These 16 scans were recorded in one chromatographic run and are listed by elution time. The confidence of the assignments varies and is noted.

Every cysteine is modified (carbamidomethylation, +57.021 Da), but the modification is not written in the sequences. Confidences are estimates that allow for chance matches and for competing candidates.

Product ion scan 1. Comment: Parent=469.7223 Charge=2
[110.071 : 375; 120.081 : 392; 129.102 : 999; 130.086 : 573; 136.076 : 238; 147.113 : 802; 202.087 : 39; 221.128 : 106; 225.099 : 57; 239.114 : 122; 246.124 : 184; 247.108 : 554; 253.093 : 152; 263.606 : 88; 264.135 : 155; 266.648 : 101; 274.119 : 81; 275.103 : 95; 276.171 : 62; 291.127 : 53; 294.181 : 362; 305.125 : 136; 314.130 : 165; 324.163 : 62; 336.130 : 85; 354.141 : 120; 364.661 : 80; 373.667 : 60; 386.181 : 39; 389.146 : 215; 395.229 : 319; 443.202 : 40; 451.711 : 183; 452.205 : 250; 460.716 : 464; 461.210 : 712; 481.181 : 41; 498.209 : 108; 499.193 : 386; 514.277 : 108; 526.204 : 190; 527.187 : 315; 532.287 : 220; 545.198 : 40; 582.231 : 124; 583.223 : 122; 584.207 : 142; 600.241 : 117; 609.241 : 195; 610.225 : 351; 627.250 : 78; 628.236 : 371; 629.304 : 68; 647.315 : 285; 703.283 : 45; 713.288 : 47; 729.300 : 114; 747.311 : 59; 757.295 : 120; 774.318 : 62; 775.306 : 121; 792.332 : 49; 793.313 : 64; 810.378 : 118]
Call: QYDHTFK, probability 99%
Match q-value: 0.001
Assignments:
ion	m/z
y_1	147.113
y_2	294.181
y_3	395.229
y_4	532.287
y_4++	266.648
y_5	647.315
y_5++	324.163
y_6	810.378
b_6	792.332
y_1-H2O	129.102
y_1-NH3	130.086
y_2-H2O	276.171
y_4-H2O	514.277
y_5-H2O	629.304
b_2-H2O	274.119
b_2-NH3	275.103
b_3-H2O	389.146
b_4-H2O	526.204
b_4-NH3	527.187
b_4-H2O++	263.606
b_5-H2O	627.250
b_5-NH3	628.236
b_5-H2O++	314.130
b_6-H2O	774.318
b_6-NH3	775.306
a_2	264.135
prec-H2O++	460.716
prec-NH3++	461.210
internal-DH-CO	225.099
internal-HT	239.114
internal-DH	253.093
internal-DHT-H2O	336.130
internal-DHT	354.141
internal-HTF	386.181
Imm-H	110.071
Imm-F	120.081
Imm-Y	136.076

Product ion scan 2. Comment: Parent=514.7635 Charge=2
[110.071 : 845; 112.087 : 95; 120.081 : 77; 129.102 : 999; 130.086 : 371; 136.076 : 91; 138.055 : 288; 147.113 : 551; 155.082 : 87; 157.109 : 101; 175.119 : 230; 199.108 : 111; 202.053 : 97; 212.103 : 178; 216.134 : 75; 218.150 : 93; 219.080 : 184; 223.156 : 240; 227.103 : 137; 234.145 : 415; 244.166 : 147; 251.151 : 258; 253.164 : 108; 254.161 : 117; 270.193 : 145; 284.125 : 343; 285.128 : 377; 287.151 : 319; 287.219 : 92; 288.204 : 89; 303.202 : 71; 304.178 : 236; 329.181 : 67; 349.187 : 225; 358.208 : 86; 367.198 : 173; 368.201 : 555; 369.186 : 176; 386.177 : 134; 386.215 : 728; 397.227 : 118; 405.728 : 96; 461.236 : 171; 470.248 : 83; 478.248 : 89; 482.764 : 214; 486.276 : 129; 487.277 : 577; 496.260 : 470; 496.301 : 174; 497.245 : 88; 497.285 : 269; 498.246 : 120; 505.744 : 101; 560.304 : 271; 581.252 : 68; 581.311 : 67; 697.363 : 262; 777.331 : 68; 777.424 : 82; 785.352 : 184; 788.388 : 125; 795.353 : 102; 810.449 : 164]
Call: AM(+15.99)LHVDQAK, probability 99%
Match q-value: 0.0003
Assignments:
ion	m/z
y_1	147.113
y_2	218.150
y_4	461.236
y_5	560.304
y_6	697.363
y_6++	349.187
y_7	810.449
y_7++	405.728
b_2	219.080
y_1-H2O	129.102
y_1-NH3	130.086
y_3-NH3	329.181
b_2-CH4SO	155.082
prec-CH4SO++	482.764
Imm-H	110.071

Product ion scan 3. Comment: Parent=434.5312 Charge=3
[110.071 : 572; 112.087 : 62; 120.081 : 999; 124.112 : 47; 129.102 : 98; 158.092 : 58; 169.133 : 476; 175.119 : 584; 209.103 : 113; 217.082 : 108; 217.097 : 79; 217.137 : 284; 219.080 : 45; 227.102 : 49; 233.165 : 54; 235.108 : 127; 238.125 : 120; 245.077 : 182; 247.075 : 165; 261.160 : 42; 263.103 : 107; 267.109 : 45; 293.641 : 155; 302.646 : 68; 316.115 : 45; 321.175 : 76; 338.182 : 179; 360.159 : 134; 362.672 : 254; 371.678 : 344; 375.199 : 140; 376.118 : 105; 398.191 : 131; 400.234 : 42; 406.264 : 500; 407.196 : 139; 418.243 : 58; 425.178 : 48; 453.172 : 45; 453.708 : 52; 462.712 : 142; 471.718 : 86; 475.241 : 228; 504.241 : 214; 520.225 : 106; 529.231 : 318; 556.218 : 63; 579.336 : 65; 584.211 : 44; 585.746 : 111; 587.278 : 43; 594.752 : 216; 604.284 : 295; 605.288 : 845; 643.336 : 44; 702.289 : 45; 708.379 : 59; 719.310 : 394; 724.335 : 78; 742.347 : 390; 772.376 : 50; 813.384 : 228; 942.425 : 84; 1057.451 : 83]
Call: IMDEAHTEAER, probability 99%
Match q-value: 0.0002
Assignments:
ion	m/z
y_1	175.119
y_3	375.199
y_4	504.241
y_5	605.288
y_6	742.347
y_6++	371.678
y_7	813.384
y_7++	407.196
y_8	942.425
y_8++	471.718
y_9	1057.451
y_9++	529.231
y_10++	594.752
b_3	360.159
y_1-NH3	158.092
y_5-H2O	587.278
y_6-H2O	724.335
y_6-H2O++	362.672
y_7-H2O++	398.191
y_8-H2O++	462.712
y_9-H2O++	520.225
y_10-H2O++	585.746
a_2	217.137
internal-AH	209.103
internal-DE-CO	217.082
internal-MD-CO	219.080
internal-DE	245.077
internal-MD	247.075
internal-DEA	316.115
internal-MDE	376.118
internal-DEAH	453.172
Imm-H	110.071
Imm-R-NH3	112.087

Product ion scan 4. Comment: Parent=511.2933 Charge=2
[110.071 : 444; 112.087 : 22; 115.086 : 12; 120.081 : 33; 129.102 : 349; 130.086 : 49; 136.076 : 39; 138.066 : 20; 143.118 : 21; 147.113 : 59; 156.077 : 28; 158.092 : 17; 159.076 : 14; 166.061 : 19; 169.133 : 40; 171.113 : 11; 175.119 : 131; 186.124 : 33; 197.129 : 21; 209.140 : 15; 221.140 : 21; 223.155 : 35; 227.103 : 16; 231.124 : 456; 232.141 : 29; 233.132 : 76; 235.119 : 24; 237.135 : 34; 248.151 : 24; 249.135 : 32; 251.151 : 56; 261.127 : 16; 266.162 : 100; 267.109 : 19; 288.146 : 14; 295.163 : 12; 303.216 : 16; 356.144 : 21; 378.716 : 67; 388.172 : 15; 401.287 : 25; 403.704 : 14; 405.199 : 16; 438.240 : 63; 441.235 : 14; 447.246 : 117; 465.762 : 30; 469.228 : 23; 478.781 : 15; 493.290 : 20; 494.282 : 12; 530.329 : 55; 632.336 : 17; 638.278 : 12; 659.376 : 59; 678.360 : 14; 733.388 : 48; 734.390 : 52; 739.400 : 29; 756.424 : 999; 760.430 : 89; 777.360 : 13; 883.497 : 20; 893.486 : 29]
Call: KHPEELLR, probability 99%
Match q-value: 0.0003
Assignments:
ion	m/z
y_1	175.119
y_3	401.287
y_4	530.329
y_5	659.376
y_6	756.424
y_6++	378.716
y_7	893.486
y_7++	447.246
b_2	266.162
b_6	734.390
y_1-NH3	158.092
y_6-NH3	739.400
y_7-H2O++	438.240
b_2-H2O	248.151
b_2-NH3	249.135
internal-PE	227.103
internal-HP	235.119
internal-PEE	356.144
internal-PEEL	469.228
Imm-H	110.071
Imm-R-NH3	112.087

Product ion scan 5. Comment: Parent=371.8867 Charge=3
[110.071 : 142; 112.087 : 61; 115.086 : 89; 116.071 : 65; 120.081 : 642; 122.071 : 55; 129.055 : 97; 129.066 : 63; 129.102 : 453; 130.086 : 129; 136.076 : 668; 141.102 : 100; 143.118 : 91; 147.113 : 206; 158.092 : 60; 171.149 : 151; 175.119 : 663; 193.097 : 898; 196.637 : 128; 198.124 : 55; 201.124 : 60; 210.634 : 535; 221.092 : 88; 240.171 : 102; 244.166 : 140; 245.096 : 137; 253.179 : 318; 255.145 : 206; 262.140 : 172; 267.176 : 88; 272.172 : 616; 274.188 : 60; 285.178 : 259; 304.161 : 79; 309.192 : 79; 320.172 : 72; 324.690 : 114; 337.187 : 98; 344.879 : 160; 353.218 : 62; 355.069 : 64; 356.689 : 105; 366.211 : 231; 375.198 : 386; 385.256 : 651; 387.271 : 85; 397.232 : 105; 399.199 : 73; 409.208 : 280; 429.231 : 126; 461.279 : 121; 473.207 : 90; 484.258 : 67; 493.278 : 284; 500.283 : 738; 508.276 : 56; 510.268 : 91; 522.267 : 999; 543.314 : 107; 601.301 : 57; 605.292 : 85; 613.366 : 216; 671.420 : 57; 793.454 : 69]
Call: KKPM(+15.99)IDLPR, probability 99%
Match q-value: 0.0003
Assignments:
ion	m/z
y_1	175.119
y_2	272.172
y_3	385.256
y_4	500.283
y_5	613.366
y_7++	429.231
y_8++	493.278
b_2++	129.102
y_1-NH3	158.092
y_2-NH3	255.145
y_7-CH4SO	793.454
y_7-CH4SO++	397.232
y_8-CH4SO++	461.279
b_2-NH3	240.171
b_4-NH3	484.258
b_6-NH3++	356.689
prec-NH3+++	366.211
internal-PM(+15.99)ID	473.207
Imm-R-NH3	112.087

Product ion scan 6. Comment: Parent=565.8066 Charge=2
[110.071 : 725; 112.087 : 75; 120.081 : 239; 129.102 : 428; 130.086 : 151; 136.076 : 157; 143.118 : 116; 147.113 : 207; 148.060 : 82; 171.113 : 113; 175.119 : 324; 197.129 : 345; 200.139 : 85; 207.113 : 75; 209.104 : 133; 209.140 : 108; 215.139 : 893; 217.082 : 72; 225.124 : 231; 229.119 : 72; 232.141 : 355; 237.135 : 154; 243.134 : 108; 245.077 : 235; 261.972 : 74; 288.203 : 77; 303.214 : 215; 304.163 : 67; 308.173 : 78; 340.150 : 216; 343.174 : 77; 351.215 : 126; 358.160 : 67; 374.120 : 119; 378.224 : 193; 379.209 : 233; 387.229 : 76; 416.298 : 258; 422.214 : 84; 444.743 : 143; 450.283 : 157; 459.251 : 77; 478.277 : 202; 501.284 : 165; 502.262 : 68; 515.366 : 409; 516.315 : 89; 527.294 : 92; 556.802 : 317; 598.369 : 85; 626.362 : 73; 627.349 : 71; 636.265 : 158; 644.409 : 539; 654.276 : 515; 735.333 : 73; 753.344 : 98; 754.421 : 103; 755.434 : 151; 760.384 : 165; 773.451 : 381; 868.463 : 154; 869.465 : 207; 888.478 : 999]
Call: ELDEEVIRK, probability 99%
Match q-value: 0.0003
Assignments:
ion	m/z
y_1	147.113
y_2	303.214
y_3	416.298
y_4	515.366
y_5	644.409
y_6	773.451
y_6++	387.229
y_7	888.478
y_7++	444.743
y_8++	501.284
b_2	243.134
b_3	358.160
y_1-H2O	129.102
y_1-NH3	130.086
y_6-H2O	755.434
y_6-H2O++	378.224
b_2-H2O	225.124
b_3-H2O	340.150
a_2	215.139
prec-H2O++	556.802
internal-DE-CO	217.082
internal-LD	229.119
internal-DE	245.077
internal-DEE	374.120
Imm-R-NH3	112.087
Likely interfering peptide: IREQVQNIE, 2+, precursor 564.80. Ions: y_1 148.060, b_4 527.294, b_5 626.362, b_6 754.421, b_7 868.463

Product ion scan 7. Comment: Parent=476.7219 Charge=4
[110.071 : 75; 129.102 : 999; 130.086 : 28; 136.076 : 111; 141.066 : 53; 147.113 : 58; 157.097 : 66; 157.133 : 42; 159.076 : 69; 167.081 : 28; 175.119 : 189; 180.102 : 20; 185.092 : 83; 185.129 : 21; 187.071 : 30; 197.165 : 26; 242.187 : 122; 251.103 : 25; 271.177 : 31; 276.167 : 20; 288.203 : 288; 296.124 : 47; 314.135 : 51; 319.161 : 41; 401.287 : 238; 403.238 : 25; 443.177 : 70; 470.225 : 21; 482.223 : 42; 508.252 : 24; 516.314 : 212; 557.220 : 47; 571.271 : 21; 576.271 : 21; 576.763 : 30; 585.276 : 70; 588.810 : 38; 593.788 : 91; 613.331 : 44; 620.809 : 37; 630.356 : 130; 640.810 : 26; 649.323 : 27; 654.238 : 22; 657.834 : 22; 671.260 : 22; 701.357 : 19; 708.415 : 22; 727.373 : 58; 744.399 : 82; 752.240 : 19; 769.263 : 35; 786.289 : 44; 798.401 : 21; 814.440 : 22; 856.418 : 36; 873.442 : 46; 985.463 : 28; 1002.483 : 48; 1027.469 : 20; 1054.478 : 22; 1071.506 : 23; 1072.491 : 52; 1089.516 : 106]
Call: ALM(+15.99)PHVHAYEEQYGDK, probability 90%
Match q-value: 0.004
Assignments:
ion	m/z
y_1	147.113
y_3	319.161
y_4	482.223
b_2	185.129
b_8	873.442
y_1-H2O	129.102
y_1-NH3	130.086
a_2	157.133
Imm-H	110.071
Imm-Y	136.076
Likely interfering peptide: LKPSEENNDILR, 3+, precursor 476.59. Ions: y_1 175.119, b_2 242.187, y_2 288.203, y_3 401.287, y_4 516.314, y_5 630.356, y_6 744.399, b_7 798.401, y_8 1002.483, b_9 1027.469, y_9 1089.516

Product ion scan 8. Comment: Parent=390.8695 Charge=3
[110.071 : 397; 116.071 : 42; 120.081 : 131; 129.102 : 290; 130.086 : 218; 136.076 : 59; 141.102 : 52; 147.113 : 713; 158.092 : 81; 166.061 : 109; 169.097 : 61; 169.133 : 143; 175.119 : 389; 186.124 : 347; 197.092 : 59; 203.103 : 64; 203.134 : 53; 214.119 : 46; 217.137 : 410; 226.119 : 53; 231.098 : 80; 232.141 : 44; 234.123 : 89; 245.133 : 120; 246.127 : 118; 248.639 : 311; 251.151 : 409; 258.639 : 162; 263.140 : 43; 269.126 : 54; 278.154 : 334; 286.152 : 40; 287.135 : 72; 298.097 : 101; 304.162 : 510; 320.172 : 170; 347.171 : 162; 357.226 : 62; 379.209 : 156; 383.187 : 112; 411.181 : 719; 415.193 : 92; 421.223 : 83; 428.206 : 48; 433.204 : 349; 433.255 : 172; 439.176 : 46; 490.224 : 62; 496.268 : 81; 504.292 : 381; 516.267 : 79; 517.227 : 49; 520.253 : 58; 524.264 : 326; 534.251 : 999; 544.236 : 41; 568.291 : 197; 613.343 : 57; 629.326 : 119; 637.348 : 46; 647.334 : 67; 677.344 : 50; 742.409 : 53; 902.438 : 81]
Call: IHCILTEER, probability 99%
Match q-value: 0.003
Assignments:
ion	m/z
y_1	175.119
y_2	304.162
y_3	433.204
y_4	534.251
y_5	647.334
b_2	251.151
b_3	411.181
b_4	524.264
b_5	637.348
y_1-NH3	158.092
y_2-H2O	286.152
y_2-NH3	287.135
y_3-H2O	415.193
y_4-NH3	517.227
y_5-H2O	629.326
y_6-H2O	742.409
y_7-H2O	902.438
y_8-H2O++	520.253
a_3	383.187
a_4	496.268
internal-TE-CO	203.103
internal-TE	231.098
internal-HC	298.097
Imm-H	110.071

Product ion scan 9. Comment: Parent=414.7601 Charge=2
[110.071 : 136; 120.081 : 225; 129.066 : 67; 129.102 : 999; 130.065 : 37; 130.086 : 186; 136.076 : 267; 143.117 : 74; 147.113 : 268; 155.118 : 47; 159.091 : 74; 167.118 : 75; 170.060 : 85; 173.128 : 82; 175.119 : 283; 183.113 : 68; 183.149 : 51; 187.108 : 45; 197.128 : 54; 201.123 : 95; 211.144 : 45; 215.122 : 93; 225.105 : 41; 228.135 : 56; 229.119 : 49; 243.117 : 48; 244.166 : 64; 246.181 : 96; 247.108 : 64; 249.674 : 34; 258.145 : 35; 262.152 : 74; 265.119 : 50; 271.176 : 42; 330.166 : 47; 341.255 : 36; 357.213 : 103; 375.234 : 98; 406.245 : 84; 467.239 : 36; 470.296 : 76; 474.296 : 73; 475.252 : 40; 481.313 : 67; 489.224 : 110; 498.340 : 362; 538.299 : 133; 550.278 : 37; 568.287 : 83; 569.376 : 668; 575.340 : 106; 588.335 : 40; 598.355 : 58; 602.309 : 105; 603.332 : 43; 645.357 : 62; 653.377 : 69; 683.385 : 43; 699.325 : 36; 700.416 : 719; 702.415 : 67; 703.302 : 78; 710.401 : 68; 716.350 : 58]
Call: KMAPLLR, probability 98%
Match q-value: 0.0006
Assignments:
ion	m/z
y_1	175.119
y_4	498.340
y_4++	249.674
y_5	569.376
y_6	700.416
y_2-NH3	271.176
y_4-NH3	481.313
y_6-NH3	683.385
b_2-NH3	243.117
prec-NH3++	406.245

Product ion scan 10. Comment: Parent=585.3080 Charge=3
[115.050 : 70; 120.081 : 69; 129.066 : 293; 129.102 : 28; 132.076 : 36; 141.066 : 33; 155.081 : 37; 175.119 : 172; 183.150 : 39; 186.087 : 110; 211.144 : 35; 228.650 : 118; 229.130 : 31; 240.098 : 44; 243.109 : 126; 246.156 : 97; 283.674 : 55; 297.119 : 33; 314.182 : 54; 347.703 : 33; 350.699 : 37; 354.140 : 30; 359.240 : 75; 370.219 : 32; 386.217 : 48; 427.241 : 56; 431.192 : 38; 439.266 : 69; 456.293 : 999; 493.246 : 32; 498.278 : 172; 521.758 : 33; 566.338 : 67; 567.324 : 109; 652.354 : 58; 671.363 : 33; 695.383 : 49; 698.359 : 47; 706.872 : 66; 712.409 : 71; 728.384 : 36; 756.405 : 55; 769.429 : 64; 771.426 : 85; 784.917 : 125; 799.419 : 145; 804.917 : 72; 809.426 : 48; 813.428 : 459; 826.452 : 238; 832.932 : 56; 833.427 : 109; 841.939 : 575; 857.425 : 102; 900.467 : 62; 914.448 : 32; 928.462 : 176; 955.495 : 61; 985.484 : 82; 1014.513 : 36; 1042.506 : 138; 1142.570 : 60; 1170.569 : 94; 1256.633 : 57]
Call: AGGGVRPGFEGGQQPLAR, probability 99%
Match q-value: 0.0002
Assignments:
ion	m/z
y_1	175.119
y_2	246.156
y_3	359.240
y_4	456.293
y_4++	228.650
y_6	712.409
y_7	769.429
y_8	826.452
y_9	955.495
y_12	1256.633
y_13++	706.872
y_14++	756.405
y_15++	784.917
y_16++	813.428
y_17++	841.939
b_2	129.066
b_3	186.087
b_4	243.109
b_6	498.278
b_8	652.354
b_9	799.419
b_10	928.462
b_11	985.484
b_11++	493.246
b_12	1042.506
b_12++	521.758
b_13	1170.569
y_2-NH3	229.130
y_4-NH3	439.266
y_5-NH3	567.324
y_6-NH3	695.383
y_8-NH3	809.426
y_13-NH3++	698.359
y_16-NH3++	804.917
y_17-H2O++	832.932
y_17-NH3++	833.427
a_9	771.426
a_10	900.467
a_12	1014.513
a_13	1142.570
internal-GG	115.050
internal-PG	155.081
internal-PL-CO	183.150
internal-PL	211.144
internal-GGVR	370.219
internal-PGFE	431.192
Imm-F	120.081

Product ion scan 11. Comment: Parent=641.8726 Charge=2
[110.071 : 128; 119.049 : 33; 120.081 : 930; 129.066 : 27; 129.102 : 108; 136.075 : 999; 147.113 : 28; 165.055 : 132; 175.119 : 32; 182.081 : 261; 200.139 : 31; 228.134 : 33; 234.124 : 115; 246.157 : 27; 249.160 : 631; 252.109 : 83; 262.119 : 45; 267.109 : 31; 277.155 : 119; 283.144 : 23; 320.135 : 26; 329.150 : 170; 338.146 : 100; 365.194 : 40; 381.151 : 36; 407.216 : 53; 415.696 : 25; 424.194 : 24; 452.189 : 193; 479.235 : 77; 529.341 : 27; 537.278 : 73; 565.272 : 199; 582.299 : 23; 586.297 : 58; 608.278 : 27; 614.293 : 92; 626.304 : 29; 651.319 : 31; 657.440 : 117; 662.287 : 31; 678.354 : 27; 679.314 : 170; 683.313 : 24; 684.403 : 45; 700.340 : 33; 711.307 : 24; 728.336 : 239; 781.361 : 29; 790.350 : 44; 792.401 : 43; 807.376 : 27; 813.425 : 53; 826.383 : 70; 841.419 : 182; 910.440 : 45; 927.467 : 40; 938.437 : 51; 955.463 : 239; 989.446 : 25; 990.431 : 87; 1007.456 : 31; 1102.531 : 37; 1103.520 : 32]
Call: KEEIVPILDAR, probability 55%; anything else, probability 45%
Assignments:
ion	m/z
y_1	175.119
y_2	246.157
y_6	684.403

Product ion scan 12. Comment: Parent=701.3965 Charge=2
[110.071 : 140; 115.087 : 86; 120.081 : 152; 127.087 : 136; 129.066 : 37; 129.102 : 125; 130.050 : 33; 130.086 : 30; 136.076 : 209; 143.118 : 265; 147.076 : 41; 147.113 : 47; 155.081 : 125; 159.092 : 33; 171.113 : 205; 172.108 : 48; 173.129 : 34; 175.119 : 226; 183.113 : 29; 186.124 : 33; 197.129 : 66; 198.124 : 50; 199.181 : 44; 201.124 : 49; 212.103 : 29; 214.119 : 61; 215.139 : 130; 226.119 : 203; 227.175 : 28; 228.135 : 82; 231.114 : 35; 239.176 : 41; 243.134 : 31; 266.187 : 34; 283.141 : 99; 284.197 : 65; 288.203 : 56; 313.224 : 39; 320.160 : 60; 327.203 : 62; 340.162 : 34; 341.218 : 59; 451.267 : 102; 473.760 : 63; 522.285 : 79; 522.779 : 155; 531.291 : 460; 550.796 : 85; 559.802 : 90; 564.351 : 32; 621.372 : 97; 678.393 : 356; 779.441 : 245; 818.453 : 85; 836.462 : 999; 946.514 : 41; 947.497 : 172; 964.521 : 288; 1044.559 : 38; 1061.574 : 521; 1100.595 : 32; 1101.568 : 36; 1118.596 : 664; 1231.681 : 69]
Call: GLLGPQGTGGLYIR, probability 95%
Assignments:
ion	m/z
y_1	175.119
y_2	288.203
y_3	451.267
y_4	564.351
y_5	621.372
y_6	678.393
y_7	779.441
y_8	836.462
y_9	964.521
y_10	1061.574
y_10++	531.291
y_11	1118.596
y_11++	559.802
y_12	1231.681
b_2	171.113
b_3	284.197
b_4	341.218
y_8-H2O	818.453
y_9-H2O	946.514
y_9-NH3	947.497
y_9-H2O++	473.760
y_10-H2O++	522.285
y_10-NH3++	522.779
y_11-H2O	1100.595
y_11-NH3	1101.568
y_11-H2O++	550.796
b_3-H2O	266.187
a_2	143.118
a_4	313.224
internal-GP-CO	127.087
internal-GP	155.081
internal-PQ-CO	198.124
internal-LL-CO	199.181
internal-PQ	226.119
internal-LL	227.175
internal-GGL	228.135
internal-GPQ	283.141
internal-GPQG	340.162
Imm-Y	136.076

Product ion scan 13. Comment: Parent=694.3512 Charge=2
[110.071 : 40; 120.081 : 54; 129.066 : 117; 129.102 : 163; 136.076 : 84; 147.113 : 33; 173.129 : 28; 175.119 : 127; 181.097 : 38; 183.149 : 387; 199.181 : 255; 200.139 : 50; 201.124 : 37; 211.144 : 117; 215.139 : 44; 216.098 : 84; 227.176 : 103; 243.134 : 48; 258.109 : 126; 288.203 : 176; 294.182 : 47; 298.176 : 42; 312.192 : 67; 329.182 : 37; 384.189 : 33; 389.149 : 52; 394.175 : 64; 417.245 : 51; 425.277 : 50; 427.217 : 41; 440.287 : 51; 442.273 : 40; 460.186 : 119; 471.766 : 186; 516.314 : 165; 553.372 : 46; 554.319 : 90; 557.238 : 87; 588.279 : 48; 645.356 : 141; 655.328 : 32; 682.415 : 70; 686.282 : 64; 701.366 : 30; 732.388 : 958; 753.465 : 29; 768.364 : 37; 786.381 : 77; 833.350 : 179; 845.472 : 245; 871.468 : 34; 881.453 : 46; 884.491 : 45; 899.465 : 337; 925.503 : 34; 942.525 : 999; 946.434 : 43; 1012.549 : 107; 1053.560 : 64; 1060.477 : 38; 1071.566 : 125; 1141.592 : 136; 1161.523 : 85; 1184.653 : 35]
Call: LITNIFEYCSK, probability 99%
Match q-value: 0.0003
Assignments:
ion	m/z
y_1	147.113
y_3	394.175
y_4	557.238
y_5	686.282
y_6	833.350
y_7	946.434
y_8	1060.477
y_9	1161.523
b_2	227.176
y_1-H2O	129.102
a_2	199.181
Imm-F	120.081
Imm-Y	136.076
Likely interfering peptide: GAEMAKPTLLEPISEVEIR, 3+, precursor 695.04. Ions: b_2 129.066, y_1 175.119, b_3 258.109, y_2 288.203, b_4 389.149, y_3 417.245, b_5 460.186, y_4 516.314, b_6 588.279, y_5 645.356, y_6 732.388, b_8 786.381, y_7 845.472, b_9 899.465, y_8 942.525, b_10 1012.549, y_9 1071.566, b_11 1141.592, y_10 1184.653

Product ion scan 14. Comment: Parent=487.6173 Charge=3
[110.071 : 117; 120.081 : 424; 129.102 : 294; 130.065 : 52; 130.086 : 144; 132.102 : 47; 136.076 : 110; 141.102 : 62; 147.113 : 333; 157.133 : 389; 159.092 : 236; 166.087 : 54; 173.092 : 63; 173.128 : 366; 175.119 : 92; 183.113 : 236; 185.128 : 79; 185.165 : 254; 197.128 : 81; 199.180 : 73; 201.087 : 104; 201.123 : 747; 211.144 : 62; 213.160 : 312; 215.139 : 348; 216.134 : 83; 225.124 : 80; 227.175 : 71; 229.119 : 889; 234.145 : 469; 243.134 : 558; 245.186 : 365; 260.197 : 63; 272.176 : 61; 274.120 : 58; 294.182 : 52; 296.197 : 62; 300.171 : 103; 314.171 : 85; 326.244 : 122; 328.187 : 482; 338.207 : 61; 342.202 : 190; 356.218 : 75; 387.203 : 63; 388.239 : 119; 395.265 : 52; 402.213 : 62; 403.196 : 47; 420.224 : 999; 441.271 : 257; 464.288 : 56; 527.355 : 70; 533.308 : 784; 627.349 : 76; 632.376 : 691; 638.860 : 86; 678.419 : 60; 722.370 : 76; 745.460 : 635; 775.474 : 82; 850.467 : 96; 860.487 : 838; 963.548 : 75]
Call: AIAEILKEEGFIK, probability 90%
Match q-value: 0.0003
Assignments:
ion	m/z
y_1	147.113
y_2	260.197
y_4	464.288
y_6	722.370
y_7	850.467
y_8	963.548
y_11++	638.860
b_2	185.128
y_1-H2O	129.102
y_1-NH3	130.086
a_2	157.133
Imm-F	120.081

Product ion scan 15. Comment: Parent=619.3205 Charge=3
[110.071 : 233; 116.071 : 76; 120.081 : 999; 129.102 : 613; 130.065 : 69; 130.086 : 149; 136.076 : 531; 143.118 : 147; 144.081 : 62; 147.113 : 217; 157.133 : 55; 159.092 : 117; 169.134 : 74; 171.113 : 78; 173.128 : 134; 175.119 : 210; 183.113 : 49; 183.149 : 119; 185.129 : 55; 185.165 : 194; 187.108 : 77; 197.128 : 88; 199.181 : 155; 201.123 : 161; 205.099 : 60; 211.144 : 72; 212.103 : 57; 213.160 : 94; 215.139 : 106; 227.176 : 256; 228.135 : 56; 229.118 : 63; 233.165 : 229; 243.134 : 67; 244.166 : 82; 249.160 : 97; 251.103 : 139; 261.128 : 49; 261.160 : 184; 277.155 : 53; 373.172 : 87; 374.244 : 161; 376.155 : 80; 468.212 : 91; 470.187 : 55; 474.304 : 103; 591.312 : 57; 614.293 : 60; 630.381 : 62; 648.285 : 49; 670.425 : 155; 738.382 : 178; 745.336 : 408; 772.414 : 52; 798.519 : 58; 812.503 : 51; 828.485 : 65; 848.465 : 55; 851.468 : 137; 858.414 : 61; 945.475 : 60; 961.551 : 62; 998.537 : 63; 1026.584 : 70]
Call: KYEAVFIFLPNEEEK, probability 99%
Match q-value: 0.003
Assignments:
ion	m/z
y_1	147.113
y_5	648.285
y_6	745.336
y_6++	373.172
y_7	858.414
b_5	591.312
b_6	738.382
b_7	851.468
b_8	998.537
y_1-H2O	129.102
y_1-NH3	130.086
internal-IFL	374.244
internal-PNEE	470.187
Imm-F	120.081
Imm-Y	136.076

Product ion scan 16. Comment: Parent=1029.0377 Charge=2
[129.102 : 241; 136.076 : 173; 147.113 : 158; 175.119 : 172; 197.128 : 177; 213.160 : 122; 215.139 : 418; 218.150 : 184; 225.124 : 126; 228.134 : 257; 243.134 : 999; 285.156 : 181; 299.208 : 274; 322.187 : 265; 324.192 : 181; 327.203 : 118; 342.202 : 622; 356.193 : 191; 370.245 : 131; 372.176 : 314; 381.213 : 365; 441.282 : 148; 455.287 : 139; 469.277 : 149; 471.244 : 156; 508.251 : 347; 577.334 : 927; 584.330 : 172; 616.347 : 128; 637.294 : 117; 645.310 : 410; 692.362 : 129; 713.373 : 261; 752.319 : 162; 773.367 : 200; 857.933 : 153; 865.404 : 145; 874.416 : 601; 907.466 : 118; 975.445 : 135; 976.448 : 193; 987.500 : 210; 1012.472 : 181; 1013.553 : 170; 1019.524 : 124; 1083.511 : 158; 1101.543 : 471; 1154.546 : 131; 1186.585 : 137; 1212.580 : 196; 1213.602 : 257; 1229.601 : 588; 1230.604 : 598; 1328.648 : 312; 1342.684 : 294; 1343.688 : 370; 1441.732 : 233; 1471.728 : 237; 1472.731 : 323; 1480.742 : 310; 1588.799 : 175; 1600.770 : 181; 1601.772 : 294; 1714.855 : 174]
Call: LGGVAAFIDAEHALDPVYAK, probability 99%
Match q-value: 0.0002
Assignments:
ion	m/z
y_1	147.113
y_2	218.150
y_3	381.213
y_5	577.334
y_6	692.362
y_12	1328.648
y_13	1441.732
y_14	1588.799
b_3	228.134
b_4	327.203
b_6	469.277
b_7	616.347
b_15	1480.742
y_1-H2O	129.102
a_4	299.208
a_6	441.282
internal-GGVA	285.156
internal-HAL	322.187
Imm-Y	136.076

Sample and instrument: Protein cleavage by trypsin. The instrument was Orbitrap Exploris 480, and the fragmentation method was HCD.